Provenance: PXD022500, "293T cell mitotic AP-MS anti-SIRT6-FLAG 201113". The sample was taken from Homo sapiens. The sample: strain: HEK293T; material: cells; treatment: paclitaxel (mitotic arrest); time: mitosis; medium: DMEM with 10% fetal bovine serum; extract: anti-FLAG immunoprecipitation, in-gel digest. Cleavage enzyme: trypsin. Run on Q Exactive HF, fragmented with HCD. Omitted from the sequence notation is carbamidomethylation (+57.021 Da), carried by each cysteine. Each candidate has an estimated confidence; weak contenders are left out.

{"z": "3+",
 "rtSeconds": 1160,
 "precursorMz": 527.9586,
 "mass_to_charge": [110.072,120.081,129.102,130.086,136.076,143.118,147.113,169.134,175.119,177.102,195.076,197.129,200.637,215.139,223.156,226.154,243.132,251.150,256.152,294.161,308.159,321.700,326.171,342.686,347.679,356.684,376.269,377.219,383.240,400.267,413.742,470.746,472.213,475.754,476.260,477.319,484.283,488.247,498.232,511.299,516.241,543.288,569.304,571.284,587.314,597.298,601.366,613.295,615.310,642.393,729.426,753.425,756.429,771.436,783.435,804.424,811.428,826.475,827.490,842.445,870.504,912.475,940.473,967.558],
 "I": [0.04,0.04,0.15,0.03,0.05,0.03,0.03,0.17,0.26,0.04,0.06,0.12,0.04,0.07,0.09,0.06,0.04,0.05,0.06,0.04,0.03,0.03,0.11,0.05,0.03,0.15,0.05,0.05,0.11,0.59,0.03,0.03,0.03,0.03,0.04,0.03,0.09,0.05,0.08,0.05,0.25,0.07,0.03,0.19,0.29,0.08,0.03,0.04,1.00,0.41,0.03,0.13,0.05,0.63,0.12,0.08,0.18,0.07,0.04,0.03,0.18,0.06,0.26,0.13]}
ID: ERETVPVELEPKR, 99%
Modified residues: none | Calculated mass: 1580.8522 Da | Precursor mass error: +1.1 ppm | Backbone bonds with an ion: 7 of 12 | Protein match: OTU domain-containing protein 4 (OTUD4, Q01804) | Residues: 971-983 | Measured neutral mass: 1580.854 Da | Residues the ladder does not order: E1-T4, L9-E10, P11-K12
Peaks accounted for:
- 169.134: internal-VP-CO
- 175.119: y1
- 197.129: internal-VP
- 200.637: y3++
- 215.139: internal-EL-CO
- 226.154: internal-PK
- 243.132: internal-EL
- 256.152: y4-H2O++
- 308.159: b5++
- 321.700: y5++
- 326.171: internal-PVE
- 347.679: b6-H2O++
- 356.684: b6++
- 377.219: y6-H2O++
- 383.240: y3-NH3
- 400.267: y3
- 484.283: y8++
- 488.247: a4
- 498.232: b4-H2O
- 511.299: y4-H2O
- 516.241: b4
- 587.314: a5
- 597.298: b5-H2O
- 615.310: b5
- 642.393: y5
- 753.425: y6-H2O
- 771.436: y6
- 783.435: a7
- 811.428: b7
- 870.504: y7
- 912.475: a8
- 940.473: b8
- 967.558: y8